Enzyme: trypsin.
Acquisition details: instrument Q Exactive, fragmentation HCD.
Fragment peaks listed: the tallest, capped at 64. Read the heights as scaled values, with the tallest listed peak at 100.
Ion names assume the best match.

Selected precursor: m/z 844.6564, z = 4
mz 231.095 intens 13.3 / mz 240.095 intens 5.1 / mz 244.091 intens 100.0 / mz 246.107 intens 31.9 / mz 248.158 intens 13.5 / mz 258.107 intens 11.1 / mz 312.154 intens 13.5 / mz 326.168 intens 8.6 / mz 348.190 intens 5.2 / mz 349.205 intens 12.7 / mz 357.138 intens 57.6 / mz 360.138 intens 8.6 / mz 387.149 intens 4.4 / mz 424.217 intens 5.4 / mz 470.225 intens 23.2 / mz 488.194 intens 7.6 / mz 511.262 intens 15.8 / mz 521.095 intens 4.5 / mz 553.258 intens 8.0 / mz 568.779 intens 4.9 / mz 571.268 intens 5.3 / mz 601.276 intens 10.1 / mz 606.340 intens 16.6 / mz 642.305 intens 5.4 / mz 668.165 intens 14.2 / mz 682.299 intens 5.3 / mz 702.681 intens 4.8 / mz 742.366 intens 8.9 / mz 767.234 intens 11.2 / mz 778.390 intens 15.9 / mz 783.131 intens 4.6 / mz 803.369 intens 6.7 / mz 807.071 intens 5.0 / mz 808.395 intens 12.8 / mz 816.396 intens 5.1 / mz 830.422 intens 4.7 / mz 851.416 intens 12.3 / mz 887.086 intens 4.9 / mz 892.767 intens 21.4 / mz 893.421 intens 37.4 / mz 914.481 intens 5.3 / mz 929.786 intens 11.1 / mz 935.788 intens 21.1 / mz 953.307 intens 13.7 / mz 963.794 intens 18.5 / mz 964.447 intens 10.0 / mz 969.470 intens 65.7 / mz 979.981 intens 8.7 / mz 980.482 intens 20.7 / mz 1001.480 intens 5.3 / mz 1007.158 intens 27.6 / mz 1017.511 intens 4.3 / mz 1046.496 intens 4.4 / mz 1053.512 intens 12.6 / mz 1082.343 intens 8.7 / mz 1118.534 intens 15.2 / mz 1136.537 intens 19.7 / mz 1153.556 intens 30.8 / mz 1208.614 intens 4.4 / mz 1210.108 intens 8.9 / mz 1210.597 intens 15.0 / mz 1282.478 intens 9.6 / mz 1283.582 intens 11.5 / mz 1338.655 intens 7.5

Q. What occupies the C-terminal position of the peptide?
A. Lysine (K).

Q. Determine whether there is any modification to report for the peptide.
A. Yes, modified as follows: acetylation on the N-terminus.

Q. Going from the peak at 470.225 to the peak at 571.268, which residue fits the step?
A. It works out to 101.043, which fits threonine (T) (residue mass 101.048).

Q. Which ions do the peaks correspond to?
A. 248.158: y2 +TK; 349.205: y3 +T; 606.340: y6 +GSI; 778.390: y8 +GD; 893.421: y9 +D; 511.262: y10(2+) +K; 1136.537: y11 +D; 568.779: y11(2+); 1283.582: y12 +F; 642.305: y12(2+); 742.366: y14(2+) +SL; 851.416: y16(2+) +AF; 979.981: y18(2+) +KE; 1053.512: y19(2+) +F; 702.681: y19(3+); 1153.556: y21(2+) +AE; 1210.108: y22(2+) +I; 807.071: y22(3+); 1338.655: y24(2+) +EQ; 892.767: y24(3+); 935.788: y25(3+) +E; 969.470: y26(3+) +T; 1007.158: y27(3+) +L; 816.396: y29(4+) +DQ; 357.138: b3 +(ac)-ADQ; 470.225: b4 +L; 571.268: b5 +T; 1118.534: y11-H2O; 553.258: b5-H2O; 682.299: b6-H2O; 231.095: internal TE; 240.095: internal EQ-H2O; 244.091: internal DQ; 258.107: internal EQ; 348.190: internal FSL; 360.138: internal TEE; 387.149: internal EEQ; 488.194: internal TEEQ

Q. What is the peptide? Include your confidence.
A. (ac)-ADQLTEEQIAEFKEAFSLFDKDGDGSITTK 0.99